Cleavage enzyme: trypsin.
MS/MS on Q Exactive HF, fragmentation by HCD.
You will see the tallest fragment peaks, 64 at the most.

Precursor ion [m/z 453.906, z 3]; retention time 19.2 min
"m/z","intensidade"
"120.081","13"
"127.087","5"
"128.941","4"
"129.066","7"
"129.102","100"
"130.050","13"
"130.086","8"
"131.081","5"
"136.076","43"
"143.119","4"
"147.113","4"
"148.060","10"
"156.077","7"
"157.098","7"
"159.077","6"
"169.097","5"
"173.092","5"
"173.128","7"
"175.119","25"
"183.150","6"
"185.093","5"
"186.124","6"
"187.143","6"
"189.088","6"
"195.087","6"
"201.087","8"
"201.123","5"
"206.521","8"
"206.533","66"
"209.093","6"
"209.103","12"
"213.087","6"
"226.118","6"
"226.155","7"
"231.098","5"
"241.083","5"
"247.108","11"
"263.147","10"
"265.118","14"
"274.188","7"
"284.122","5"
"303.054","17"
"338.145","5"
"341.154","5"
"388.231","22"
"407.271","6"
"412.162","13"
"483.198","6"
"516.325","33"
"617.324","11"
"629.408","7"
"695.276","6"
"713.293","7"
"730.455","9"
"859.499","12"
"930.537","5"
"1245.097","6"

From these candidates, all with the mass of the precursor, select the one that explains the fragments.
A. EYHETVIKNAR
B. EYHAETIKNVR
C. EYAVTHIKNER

(B)
Count of matched b and y ions: 2 for A, 8 for B and 1 for C.

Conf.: 99%
Ions assigned:
- y1, 175.119
- y2, 274.188
- y3, 388.231
- y4, 516.325
- y5, 629.408
- y6, 730.455
- y7, 859.499
- y8, 930.537
- b3-H2O, 412.162
- b4-H2O, 483.198
- b6-H2O, 713.293
- a2, 265.118
- int(HAE), 338.145
- immonium Y, 136.076